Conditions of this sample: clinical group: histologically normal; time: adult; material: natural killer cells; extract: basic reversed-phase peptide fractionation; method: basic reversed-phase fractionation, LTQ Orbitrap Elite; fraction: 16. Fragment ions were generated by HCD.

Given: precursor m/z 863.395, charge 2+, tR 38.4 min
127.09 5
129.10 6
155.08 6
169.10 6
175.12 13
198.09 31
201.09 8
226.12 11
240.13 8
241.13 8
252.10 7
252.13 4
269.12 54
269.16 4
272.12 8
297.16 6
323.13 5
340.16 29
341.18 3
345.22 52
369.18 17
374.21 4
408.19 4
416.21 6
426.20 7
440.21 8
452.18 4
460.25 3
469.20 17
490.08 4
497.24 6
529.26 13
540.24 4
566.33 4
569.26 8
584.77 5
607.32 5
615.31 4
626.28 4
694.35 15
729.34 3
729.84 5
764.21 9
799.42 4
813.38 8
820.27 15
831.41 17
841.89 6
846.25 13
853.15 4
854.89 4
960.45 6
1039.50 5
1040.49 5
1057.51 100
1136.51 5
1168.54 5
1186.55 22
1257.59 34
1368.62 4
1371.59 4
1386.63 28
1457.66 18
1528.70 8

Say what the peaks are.
175.12 [y(1)+ +R], 345.22 [y(3)+ +GL], 460.25 [y(4)+ +D], 607.32 [y(5)+ +F], 694.35 [y(6)+ +S], 831.41 [y(7)+ +H], 960.45 [y(8)+ +E], 1057.51 [y(9)+ +P], 529.26 [y(9)++], 1186.55 [y(10)+ +E], 1257.59 [y(11)+ +A], 1386.63 [y(12)+ +E], 1457.66 [y(13)+ +A], 729.34 [y(13)++], 1528.70 [y(14)+ +A], 813.38 [y(15)++ +P], 198.09 [b(2)+ +[+43.0058]-GP], 269.12 [b(3)+ +A], 340.16 [b(4)+ +A], 469.20 [b(5)+ +E], 540.24 [b(6)+ +A], 1039.50 [y(9)-H2O+], 1040.49 [y(9)-NH3+], 1168.54 [y(10)-H2O+], 584.77 [y(10)-H2O++], 1368.62 [y(12)-H2O+], 241.13 [a(3)+], 854.89 [precursor-NH3++], 169.10 [internal-PA], 201.09 [internal-AE], 240.13 [internal-PAA], 272.12 [internal-AAE], 369.18 [internal-PAAE], 440.21 [internal-PAAEA], 569.26 [internal-PAAEAE], 729.84 [y(13)++ isotope]

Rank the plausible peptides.
[+43.0058]-GPAAEAEPEHSFDGLR
Conf.: 0.99
Next best: -